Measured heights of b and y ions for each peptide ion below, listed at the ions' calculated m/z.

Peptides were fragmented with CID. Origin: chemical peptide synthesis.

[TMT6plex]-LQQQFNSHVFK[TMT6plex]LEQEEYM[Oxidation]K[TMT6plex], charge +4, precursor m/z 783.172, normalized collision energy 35
343.254 5 b1
376.276 14 y1
471.313 8 b2
472.733 3 y5 2+
523.311 11 y2
599.371 8 b3
606.014 24 b11 3+
606.820 35 b8 2+
606.995 24 y10 3+
643.709 11 b12 3+
656.354 32 b9 2+
686.374 46 y3
714.715 8 y13 3+
727.430 16 b4
729.409 16 b14 3+
729.888 38 b10 2+
752.729 5 y14 3+
772.423 14 b15 3+
801.752 3 y15 3+
815.417 95 y4
836.455 16 y9 2+
869.792 35 b17 3+
874.498 11 b5
908.517 5 b11 2+
909.989 100 y10 2+
918.804 11 b18 3+
944.460 8 y5
959.523 46 y11 2+
965.059 8 b12 2+
988.541 14 b6
1028.053 14 y12 2+
1029.580 8 b13 2+
1071.569 11 y13 2+
1072.518 11 y6
1075.573 22 b7
1093.610 5 b14 2+
1128.590 8 y14 2+
1201.561 5 y7
1222.652 5 b16 2+
1314.645 3 y8

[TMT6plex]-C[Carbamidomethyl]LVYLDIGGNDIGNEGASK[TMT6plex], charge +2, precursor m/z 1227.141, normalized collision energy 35
376.276 3 y1
390.201 10 b1
463.308 6 y2
503.285 19 b2
534.345 2 y3
591.366 13 y4
602.353 38 b3
645.828 1 y11 2+
720.409 8 y5
765.417 31 b4
834.452 6 y6
878.501 25 b5
891.473 29 y7
976.002 2 y17 2+
993.528 100 b6
1004.557 49 y8
1106.612 33 b7
1119.584 10 y9
1163.633 26 b8
1233.627 2 y10
1290.649 15 y11
1334.698 6 b10
1347.670 48 y12
1449.724 31 b11
1460.754 69 y13
1562.809 15 b12
1575.781 29 y14
1619.830 2 b13
1688.865 17 y15
1733.873 3 b14
1851.929 21 y16
1862.916 7 b15
1919.937 1 b16
1950.997 5 y17
1990.974 4 b17

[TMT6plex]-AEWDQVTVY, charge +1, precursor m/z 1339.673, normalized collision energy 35
430.250 14 b2
616.329 11 b3
731.356 100 b4
859.415 64 b5
958.483 64 b6
1059.531 39 b7
1158.599 34 b8

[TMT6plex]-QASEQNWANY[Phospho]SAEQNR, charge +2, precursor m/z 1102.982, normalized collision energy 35
358.229 29 b1
417.220 27 y3
429.266 33 b2
516.298 18 b3
531.206 3 y8 2+
546.263 21 y4
617.300 23 y5
645.341 50 b4
659.764 3 y10 2+
704.332 39 y6
716.786 17 y11 2+
773.399 60 b5
845.336 3 y13 2+
887.442 78 b6
888.852 27 y14 2+
924.371 6 y15 2+
947.362 38 y7
1061.405 100 y8
1073.521 92 b7
1132.442 87 y9
1144.558 59 b8
1258.601 38 b9
1318.521 54 y10
1432.564 41 y11
1501.631 35 b10
1560.623 2 y12
1588.663 8 b11
1659.700 20 b12
1689.665 5 y13
1776.697 30 y14
1788.743 38 b13
1847.734 30 y15
1916.801 13 b14

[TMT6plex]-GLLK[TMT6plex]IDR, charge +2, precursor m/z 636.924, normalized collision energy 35
287.192 2 b1
400.276 4 b2
403.230 1 y3
435.812 4 b4 2+
492.355 3 b5 2+
493.832 1 y6 2+
513.360 4 b3
549.868 100 b6 2+
760.488 2 y4
870.618 4 b4
873.572 3 y5
983.702 3 b5
986.656 1 y6
1098.729 57 b6